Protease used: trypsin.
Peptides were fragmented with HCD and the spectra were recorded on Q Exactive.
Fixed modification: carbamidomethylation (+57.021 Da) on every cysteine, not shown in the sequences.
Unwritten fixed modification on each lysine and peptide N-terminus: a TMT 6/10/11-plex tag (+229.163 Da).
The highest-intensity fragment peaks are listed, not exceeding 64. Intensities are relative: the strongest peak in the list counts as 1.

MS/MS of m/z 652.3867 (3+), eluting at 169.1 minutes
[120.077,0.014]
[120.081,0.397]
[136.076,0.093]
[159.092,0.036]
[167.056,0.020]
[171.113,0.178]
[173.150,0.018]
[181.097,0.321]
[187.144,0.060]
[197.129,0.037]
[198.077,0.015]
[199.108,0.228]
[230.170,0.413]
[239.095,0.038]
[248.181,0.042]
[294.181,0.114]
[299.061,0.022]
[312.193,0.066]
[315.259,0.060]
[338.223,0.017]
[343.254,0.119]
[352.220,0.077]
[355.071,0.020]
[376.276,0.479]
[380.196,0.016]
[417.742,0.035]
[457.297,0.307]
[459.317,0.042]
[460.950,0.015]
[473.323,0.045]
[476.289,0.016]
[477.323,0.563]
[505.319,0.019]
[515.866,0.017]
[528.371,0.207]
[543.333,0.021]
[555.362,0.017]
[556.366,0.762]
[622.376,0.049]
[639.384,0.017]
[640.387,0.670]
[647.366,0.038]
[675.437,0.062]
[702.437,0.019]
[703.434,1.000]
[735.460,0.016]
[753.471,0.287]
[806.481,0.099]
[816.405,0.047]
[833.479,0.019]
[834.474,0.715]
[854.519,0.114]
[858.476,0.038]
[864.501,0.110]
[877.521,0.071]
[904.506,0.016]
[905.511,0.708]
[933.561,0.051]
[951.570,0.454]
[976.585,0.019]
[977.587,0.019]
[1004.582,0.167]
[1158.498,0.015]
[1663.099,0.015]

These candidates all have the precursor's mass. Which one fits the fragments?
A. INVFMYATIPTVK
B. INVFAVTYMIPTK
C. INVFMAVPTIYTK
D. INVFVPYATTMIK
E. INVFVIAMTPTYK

The answer is C.

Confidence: 0.99
Assigned peaks: 376.276 y1 +K | 477.323 y2 +T | 640.387 y3 +Y | 753.471 y4 +I | 854.519 y5 +T | 951.570 y6 +P | 476.289 y6++ | 343.254 b1 +I | 457.297 b2 +N | 556.366 b3 +V | 703.434 b4 +F | 834.474 b5 +M | 905.511 b6 +A | 1004.582 b7 +V | 459.317 y2-H2O | 622.376 y3-H2O | 735.460 y4-H2O | 933.561 y6-H2O | 315.259 a1 | 528.371 a3 | 675.437 a4 | 806.481 a5 | 877.521 a6 | 976.585 a7 | 171.113 internal AV | 181.097 internal PT-H2O | 197.129 internal VP | 199.108 internal PT | 294.181 internal PTI-H2O | 312.193 internal PTI | 120.081 Imm-F | 136.076 Imm-Y | 230.170 tag ion | 977.587 a7 13C